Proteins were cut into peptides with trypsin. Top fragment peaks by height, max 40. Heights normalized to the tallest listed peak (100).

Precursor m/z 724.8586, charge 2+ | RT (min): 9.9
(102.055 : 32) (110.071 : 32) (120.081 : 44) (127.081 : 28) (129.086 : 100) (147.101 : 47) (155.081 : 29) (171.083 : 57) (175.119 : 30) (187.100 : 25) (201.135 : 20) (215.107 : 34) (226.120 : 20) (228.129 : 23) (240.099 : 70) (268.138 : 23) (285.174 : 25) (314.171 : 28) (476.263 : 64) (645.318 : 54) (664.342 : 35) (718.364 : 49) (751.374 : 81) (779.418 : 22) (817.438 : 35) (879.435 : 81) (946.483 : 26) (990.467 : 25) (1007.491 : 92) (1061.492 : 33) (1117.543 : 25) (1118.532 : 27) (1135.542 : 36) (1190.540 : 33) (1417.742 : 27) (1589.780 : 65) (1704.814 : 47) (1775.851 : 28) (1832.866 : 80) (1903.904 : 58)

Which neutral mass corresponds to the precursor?
1447.703 Da, where the mass equals 2 times (m/z − 1.00728).

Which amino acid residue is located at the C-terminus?
The residue is arginine (R).

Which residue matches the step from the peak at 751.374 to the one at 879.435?
The spacing comes out at 128.061. That corresponds to glutamine (Q), residue mass 128.059.

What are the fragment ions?
y1+ = 175.12; y4+ = 476.26; y6+ = 664.34; y7+ = 751.37; y8+ = 879.44; y9+ = 1007.49; y10+ = 1135.54; b3+ = 314.17; y9-NH3+ = 990.47; y10-H2O+ = 1117.54; y10-NH3+ = 1118.53; F immonium = 120.08

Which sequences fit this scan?
1. VDVQQQSSTPGFR | 99%

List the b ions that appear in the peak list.
b3.

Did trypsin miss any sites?
There are none.

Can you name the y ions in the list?
y1, y4, y6, y7, y8, y9 and y10.